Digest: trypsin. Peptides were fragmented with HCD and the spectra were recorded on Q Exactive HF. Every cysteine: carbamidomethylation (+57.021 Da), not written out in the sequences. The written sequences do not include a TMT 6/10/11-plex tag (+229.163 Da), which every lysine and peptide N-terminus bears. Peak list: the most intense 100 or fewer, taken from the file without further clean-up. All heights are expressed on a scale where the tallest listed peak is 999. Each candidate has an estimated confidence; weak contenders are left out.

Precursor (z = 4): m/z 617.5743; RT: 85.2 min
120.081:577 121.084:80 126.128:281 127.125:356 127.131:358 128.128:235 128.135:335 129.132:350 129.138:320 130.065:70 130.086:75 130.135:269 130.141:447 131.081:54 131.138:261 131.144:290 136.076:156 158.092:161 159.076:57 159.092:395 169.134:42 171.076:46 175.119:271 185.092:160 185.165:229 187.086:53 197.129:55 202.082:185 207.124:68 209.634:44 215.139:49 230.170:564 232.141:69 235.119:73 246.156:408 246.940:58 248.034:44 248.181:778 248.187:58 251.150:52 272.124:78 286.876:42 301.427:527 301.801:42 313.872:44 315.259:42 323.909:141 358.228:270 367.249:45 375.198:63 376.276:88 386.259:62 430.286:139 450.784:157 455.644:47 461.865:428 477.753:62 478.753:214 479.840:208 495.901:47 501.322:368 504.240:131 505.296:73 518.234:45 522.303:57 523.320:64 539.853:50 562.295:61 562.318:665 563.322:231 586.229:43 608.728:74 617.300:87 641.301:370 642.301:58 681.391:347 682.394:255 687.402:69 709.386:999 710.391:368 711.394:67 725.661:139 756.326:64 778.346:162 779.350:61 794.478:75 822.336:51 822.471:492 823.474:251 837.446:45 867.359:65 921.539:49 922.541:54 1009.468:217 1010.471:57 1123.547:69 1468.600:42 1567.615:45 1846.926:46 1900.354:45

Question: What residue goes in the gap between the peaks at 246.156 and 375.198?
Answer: A difference of 129.042 is observed; it matches glutamate (E), residue mass 129.043.

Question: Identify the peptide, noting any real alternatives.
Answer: QFGFIVLTTSAGIM(ox)DHEEAR - fairly confident

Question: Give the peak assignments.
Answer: 120.081 -> Imm-F | 121.084 -> Imm-F M+1 | 126.128 -> reporter ion | 127.125 -> reporter ion | 127.131 -> reporter ion | 128.128 -> reporter ion | 128.135 -> reporter ion | 129.132 -> reporter ion | 129.138 -> reporter ion | 130.135 -> reporter ion | 130.141 -> reporter ion | 131.138 -> reporter ion | 131.144 -> reporter ion | 158.092 -> y1-NH3 | 175.119 -> y1 | 230.170 -> whole tag | 246.156 -> y2 | 358.228 -> b1 | 375.198 -> y3 | 504.240 -> y4 | 505.296 -> b2 | 562.318 -> b3 | 563.322 -> b3 M+1 | 641.301 -> y5 | 642.301 -> y5 M+1 | 681.391 -> a4 | 682.394 -> a4 M+1 | 709.386 -> b4 | 710.391 -> b4 M+1 | 711.394 -> b4 M+2 | 756.326 -> y6 | 794.478 -> a5 | 822.471 -> b5 | 823.474 -> b5 M+1 | 921.539 -> b6 | 922.541 -> b6 M+1 | 1009.468 -> y9-CH4SO | 1010.471 -> y9-CH4SO M+1